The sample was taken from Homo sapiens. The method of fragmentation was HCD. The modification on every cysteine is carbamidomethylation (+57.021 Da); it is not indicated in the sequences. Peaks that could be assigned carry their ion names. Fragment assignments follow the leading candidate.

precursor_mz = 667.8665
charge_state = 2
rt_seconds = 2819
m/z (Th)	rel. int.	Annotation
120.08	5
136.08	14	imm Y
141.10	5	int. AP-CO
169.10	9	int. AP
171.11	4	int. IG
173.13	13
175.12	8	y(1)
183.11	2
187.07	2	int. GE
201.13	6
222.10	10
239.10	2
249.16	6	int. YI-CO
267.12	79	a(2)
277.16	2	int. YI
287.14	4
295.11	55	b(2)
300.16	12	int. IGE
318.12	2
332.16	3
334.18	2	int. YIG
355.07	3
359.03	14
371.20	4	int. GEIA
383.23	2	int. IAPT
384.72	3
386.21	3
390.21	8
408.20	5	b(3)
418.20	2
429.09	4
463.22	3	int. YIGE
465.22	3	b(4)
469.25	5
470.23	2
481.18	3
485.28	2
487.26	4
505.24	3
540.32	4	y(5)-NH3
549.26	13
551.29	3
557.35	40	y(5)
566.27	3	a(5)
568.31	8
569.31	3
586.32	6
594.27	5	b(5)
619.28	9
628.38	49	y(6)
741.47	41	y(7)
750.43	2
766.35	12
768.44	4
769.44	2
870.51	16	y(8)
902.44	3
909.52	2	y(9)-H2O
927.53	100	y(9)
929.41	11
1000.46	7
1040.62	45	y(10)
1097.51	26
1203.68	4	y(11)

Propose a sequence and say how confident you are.
MYIGEIAPTALR [0.99]

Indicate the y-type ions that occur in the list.
y1, y5, y6, y7, y8, y9, y10 and y11.